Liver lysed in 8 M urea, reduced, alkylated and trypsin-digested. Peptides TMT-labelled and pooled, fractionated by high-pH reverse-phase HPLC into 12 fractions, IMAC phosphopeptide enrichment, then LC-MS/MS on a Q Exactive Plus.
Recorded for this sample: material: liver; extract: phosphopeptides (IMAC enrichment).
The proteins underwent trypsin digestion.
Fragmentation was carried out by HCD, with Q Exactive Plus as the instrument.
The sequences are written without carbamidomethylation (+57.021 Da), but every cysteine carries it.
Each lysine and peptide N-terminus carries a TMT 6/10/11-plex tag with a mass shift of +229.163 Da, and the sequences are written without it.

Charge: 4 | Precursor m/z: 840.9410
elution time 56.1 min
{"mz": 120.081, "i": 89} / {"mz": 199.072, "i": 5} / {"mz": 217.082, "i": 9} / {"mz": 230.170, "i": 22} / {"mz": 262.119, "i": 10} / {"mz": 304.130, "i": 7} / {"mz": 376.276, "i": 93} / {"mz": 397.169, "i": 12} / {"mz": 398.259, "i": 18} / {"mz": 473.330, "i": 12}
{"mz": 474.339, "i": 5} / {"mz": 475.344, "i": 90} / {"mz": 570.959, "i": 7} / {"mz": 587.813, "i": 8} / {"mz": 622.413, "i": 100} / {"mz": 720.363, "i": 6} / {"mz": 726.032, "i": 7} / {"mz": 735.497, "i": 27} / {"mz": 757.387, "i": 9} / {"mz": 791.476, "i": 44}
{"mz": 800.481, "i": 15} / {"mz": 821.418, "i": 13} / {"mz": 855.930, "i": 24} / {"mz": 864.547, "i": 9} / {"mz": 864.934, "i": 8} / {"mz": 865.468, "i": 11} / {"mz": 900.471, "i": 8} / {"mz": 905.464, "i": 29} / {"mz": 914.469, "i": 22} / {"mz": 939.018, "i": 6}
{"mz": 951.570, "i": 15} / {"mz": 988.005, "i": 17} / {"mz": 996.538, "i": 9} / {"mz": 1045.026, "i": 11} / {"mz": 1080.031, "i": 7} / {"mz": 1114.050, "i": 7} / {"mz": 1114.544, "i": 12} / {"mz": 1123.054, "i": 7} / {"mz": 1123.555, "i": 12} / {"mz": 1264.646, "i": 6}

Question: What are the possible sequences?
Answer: S(+79.97)VPNTPLRPNQQSVFNSSFSELFVK
Reliability: very likely
Lower-ranked matches: SVPNT(+79.97)PLRPNQQSVFNSSFSELFVK, long shot
The peaks do not settle the modification site.

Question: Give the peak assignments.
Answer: y3 = 622.413, y1 = 376.276, y2 = 475.344, imm(F) = 120.081, b14-H2O^2+ = 905.464, y4 = 735.497, b13-H2O^2+ = 855.930, intact tag = 230.170, b14^2+ = 914.469, b2-H3PO4 = 398.259, b15^2+ = 988.005, y6 = 951.570, b12^2+ = 821.418, b18-H2O^2+ M+1 = 1123.555, b1 = 397.169, b16^2+ = 1045.026, int(FN) = 262.119, y5 = 864.547, b11^2+ = 757.387, int(SE) = 217.082, b13^2+ = 864.934, b8^2+ = 587.813, b17-NH3^2+ = 1080.031, b18-H2O^2+ = 1123.054, b15-H3PO4^2+ = 939.018, b21-H3PO4^2+ = 1264.646, int(SE-H2O) = 199.072

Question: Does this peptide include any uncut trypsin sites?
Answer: The peptide contains none.

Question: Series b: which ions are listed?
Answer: b1, b8, b11, b12, b13, b14, b15 and b16.

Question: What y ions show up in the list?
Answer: y1, y2, y3, y4, y5 and y6.